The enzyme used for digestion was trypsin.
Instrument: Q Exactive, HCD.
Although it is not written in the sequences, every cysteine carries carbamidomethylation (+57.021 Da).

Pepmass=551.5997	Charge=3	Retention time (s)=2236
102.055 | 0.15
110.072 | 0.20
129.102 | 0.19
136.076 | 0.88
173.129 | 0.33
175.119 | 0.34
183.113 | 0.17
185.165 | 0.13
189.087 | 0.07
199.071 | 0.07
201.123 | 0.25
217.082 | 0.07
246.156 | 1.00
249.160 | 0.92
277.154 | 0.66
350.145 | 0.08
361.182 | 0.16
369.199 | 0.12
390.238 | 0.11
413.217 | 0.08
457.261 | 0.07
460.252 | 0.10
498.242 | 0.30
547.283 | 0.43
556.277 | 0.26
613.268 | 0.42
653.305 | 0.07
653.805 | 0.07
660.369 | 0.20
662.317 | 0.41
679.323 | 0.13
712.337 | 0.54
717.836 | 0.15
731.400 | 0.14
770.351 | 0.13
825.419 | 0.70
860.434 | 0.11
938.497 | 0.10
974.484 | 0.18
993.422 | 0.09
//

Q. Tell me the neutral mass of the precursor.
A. By the relation M = (m/z − 1.00728) × 3, M is 1651.777 Da.

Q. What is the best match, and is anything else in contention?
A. LSEPDHNEALSVDAR (secure)

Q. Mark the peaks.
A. 102.06 is immonium E, 110.07 is immonium H, 173.13 is a2, 175.12 is y1, 183.11 is b2-H2O, 189.09 is int SE-CO, 199.07 is int SE-H2O, 201.12 is b2, 217.08 is int SE, 246.16 is y2, 350.15 is int PDH, 361.18 is y3, 460.25 is y4, 547.28 is y5, 556.28 is y10++, 653.31 is y12-H2O++, 653.81 is y12-NH3++, 660.37 is y6, 662.32 is y12++, 717.84 is y13-H2O++, 731.40 is y7, 770.35 is y14++, 860.43 is y8, 974.48 is y9, 993.42 is b9

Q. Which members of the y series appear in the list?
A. y1, y2, y3, y4, y5, y6, y7, y8, y9, y10, y12 and y14.